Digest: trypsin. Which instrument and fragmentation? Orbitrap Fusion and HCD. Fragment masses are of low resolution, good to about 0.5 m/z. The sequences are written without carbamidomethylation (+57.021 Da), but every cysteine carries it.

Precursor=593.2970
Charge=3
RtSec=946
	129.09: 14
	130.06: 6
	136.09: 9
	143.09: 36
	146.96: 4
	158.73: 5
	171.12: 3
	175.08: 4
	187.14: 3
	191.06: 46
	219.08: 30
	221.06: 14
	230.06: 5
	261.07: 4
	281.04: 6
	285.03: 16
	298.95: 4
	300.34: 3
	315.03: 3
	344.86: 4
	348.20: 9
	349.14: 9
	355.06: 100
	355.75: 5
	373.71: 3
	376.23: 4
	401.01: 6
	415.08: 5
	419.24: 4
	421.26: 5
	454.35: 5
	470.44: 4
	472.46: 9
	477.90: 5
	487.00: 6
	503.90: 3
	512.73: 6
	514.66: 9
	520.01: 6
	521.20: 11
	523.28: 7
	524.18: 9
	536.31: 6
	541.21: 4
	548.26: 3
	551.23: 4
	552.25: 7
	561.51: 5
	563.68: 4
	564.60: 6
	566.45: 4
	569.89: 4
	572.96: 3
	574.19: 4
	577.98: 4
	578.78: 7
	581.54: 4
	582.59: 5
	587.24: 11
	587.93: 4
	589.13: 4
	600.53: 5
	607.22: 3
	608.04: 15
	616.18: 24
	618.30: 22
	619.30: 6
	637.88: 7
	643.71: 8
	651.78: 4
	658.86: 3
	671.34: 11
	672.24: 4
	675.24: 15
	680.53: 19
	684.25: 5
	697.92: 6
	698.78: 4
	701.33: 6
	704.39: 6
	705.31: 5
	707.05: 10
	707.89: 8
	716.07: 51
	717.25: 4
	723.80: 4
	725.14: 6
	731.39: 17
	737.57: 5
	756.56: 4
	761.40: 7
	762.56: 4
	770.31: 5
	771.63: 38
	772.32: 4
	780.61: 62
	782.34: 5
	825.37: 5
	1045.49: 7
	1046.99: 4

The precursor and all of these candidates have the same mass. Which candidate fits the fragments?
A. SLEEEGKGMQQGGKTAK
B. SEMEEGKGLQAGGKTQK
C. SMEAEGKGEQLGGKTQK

Candidate C, SMEAEGKGEQLGGKTQK. The matched b and y ions number 9 for A, 12 for B and 21 for C.

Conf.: near certain, 99%
Matched peaks:
  129.09 y1-H2O
  191.06 a2
  219.08 b2
  348.20 b3
  349.14 y10^3
  376.23 y3
  419.24 b4
  524.18 b10^2
  548.26 b5
  616.18 y12^2
  618.30 y6
  619.30 y6 M+1
  671.34 y13-H2O^2
  680.53 y13^2
  707.05 y14-H2O^2
  716.07 y14^2
  731.39 y7
  771.63 y15-H2O^2
  780.61 y15^2
  1045.49 y10